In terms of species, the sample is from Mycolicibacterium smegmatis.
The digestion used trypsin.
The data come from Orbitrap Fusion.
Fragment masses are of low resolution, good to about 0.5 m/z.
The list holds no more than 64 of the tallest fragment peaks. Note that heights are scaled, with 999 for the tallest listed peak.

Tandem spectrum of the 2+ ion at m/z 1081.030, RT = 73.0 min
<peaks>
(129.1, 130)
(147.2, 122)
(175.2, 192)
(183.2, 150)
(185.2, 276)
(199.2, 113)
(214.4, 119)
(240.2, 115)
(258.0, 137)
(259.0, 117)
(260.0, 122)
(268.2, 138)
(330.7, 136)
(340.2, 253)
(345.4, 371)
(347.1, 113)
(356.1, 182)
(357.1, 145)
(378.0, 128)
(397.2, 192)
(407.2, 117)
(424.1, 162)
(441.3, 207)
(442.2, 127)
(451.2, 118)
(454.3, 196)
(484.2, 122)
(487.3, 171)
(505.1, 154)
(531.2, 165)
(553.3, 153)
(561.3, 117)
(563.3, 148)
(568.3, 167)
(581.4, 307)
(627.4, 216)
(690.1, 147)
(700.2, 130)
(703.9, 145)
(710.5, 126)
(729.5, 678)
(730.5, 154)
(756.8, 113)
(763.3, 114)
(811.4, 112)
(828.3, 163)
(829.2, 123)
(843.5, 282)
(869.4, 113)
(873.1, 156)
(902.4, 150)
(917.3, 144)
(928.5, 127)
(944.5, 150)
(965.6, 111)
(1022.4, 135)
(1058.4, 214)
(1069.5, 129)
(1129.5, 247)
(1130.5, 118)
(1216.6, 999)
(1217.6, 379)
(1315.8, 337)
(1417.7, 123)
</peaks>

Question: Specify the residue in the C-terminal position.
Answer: Arginine (R)

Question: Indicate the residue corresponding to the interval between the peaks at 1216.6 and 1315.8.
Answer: The residue matching the gap of 99.2 is valine (V), residue mass 99.1.

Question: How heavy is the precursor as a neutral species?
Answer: 2160.045 Da, i.e. (m/z − 1.00728) × 2.

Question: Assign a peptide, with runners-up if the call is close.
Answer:
- NSGPLEFTVSANTNPATDAVR - 99%

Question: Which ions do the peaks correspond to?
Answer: 175.2 = y1, 185.2 = b2-NH3, 345.4 = y3, 356.1 = b4, 441.3 = a5, 451.2 = b5-H2O, 561.3 = y5, 581.4 = b6-NH3, 729.5 = y7, 730.5 = y7 M+1, 828.3 = b8-H2O, 843.5 = y8, 928.5 = b9-NH3, 944.5 = y9, 1058.4 = y10, 1129.5 = y11, 1130.5 = y11 M+1, 1216.6 = y12, 1315.8 = y13

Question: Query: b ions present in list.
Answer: b4.

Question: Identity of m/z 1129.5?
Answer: m/z 1129.5 represents y11, namely the last 11 residues (ANTNPATDAVR), charge 1+.